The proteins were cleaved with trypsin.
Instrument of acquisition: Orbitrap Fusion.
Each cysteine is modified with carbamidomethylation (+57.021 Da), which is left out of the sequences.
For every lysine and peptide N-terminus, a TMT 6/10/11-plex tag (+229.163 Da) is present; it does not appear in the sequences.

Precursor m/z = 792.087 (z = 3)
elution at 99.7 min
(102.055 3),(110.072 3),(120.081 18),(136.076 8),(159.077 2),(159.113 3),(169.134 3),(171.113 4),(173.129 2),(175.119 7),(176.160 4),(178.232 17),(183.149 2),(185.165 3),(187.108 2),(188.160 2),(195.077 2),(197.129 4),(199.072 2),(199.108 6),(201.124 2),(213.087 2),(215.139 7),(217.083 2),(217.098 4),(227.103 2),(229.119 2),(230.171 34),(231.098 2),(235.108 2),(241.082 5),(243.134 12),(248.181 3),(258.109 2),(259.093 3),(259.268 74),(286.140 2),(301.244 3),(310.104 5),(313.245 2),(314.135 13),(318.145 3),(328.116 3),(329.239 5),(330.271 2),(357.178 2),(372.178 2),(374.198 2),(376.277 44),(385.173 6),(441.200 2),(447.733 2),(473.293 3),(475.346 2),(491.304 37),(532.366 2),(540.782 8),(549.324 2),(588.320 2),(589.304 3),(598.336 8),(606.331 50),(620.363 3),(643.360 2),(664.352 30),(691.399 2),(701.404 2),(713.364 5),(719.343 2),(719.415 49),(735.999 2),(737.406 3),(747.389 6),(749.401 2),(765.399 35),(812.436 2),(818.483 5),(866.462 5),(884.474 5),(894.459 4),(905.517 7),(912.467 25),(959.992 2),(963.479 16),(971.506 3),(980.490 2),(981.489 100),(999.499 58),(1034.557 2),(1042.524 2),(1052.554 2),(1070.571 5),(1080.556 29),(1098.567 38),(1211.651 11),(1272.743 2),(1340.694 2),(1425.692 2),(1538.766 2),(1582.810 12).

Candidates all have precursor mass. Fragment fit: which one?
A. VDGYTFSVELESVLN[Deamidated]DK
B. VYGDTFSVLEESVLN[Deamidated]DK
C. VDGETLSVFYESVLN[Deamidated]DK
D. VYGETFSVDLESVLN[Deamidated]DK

B. b and y ions matched to peaks: 14 for A, 16 for B, 9 for C and 10 for D.

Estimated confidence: confident, 99%
Fragment matches:
ion	m/z
imm E	102.055
imm F	120.081
imm Y	136.076
internal-SV-CO	159.113
internal-SV	187.108
internal-DT-H2O	199.072
internal-LN[Deamidated]-CO	201.124
internal-LE-CO	215.139
internal-DT	217.083
internal-FS-H2O	217.098
internal-LN[Deamidated]	229.119
tag ion	230.171
internal-EE-CO	231.098
internal-FS	235.108
internal-EE-H2O	241.082
internal-LE	243.134
internal-EE	259.093
a1	301.244
b1	329.239
internal-LEE	372.178
y1	376.277
y2-H2O	473.293
y2	491.304
b3	549.324
y3-H2O	588.320
y3-NH3	589.304
y3	606.331
b4	664.352
y4-H2O	701.404
y4	719.415
a5	737.406
b5-H2O	747.389
b5	765.399
y5	818.483
a6	884.474
b6-H2O	894.459
y6	905.517
b6	912.467
a7	971.506
b7-H2O	981.489
b7	999.499
y7	1034.557
a8	1070.571
b8-H2O	1080.556
b8	1098.567
b9	1211.651
b10	1340.694
b12-H2O	1538.766